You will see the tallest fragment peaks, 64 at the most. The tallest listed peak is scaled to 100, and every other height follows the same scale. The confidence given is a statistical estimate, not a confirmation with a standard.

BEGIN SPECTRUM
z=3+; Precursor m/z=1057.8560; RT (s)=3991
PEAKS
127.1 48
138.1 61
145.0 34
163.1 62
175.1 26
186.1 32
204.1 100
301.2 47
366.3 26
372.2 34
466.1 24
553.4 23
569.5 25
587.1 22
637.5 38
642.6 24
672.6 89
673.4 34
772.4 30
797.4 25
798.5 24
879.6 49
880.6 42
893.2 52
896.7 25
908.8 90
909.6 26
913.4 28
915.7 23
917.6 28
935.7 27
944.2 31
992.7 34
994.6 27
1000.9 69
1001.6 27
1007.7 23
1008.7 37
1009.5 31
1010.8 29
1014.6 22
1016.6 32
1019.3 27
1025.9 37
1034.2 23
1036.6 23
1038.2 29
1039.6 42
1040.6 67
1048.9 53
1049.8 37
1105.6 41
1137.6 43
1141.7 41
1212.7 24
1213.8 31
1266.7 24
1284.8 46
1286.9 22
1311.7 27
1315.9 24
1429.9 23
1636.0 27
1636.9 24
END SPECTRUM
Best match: NGRPHFAVPEPAALSGAGASFPC[+57.0215]AHPGGWQK (low, 50%) or APFSADTVHGSTLPGPSQTTSTLSEETVAPGK selected as M+1 (very low, 15%)
The fragments do not clearly separate these candidates.
Marked peaks under the best match:
mz,ion
553.4,b(10)^2
569.5,y(10)^2
637.5,b(12)^2
672.6,y(6)
673.4,y(6) M+1
879.6,b(8)
935.7,b(20)-18^2
1034.2,y(21)^2
1040.6,y(9)
1105.6,b(10)
1137.6,y(10)
1266.7,y(11)-18
1284.8,y(11)
1429.9,a(14)

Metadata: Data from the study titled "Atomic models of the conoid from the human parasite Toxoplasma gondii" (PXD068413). The sample was obtained from Toxoplasma gondii. Proteins were cut into peptides with trypsin. The peptides were measured on Orbitrap Eclipse. Fragment tolerance: 0.5 m/z.